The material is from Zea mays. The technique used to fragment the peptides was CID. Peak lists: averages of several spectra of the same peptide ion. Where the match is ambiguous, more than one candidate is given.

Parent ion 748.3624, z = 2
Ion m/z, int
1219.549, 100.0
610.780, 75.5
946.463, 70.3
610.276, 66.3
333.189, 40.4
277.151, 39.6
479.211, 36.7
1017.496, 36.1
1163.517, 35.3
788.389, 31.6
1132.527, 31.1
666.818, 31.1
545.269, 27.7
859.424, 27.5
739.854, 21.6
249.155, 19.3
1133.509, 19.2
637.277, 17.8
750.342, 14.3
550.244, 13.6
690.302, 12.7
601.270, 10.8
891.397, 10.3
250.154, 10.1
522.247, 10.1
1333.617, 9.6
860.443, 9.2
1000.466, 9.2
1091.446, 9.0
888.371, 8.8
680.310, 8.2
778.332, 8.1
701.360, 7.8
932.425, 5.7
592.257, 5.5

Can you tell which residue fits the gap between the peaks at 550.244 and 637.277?
A gap of 87.033 fits serine (S), residue mass 87.032.

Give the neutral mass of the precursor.
Mass (neutral) 1494.710 Da, computed as (m/z − 1.00728) × 2.

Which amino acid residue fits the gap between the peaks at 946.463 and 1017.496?
The separation is 71.033, consistent with alanine (A) at residue mass 71.037.

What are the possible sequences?
YISDASASRPDWK - very high

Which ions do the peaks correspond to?
a2 at 249.155 | b2 at 277.151 | y2 at 333.189 | b4 at 479.211 | a5 at 522.247 | y4 at 545.269 | b5 at 550.244 | y11-H2O^2 at 601.270 | y11^2 at 610.276 | y11^2 M+1 at 610.780 | b6 at 637.277 | y12^2 at 666.818 | b7-H2O at 690.302 | y5 at 701.360 | precursor-NH3^2 at 739.854 | y6 at 788.389 | y7 at 859.424 | y8 at 946.463 | y9-NH3 at 1000.466 | y9 at 1017.496 | y10 at 1132.527 | b11 at 1163.517 | y11 at 1219.549

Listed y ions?
y2, y4, y5, y6, y7, y8, y9, y10, y11 and y12.

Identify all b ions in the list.
b2, b4, b5, b6 and b11.

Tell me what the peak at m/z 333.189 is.
m/z 333.189 is due to y2, that is, the last 2 residues (WK), charge 1+.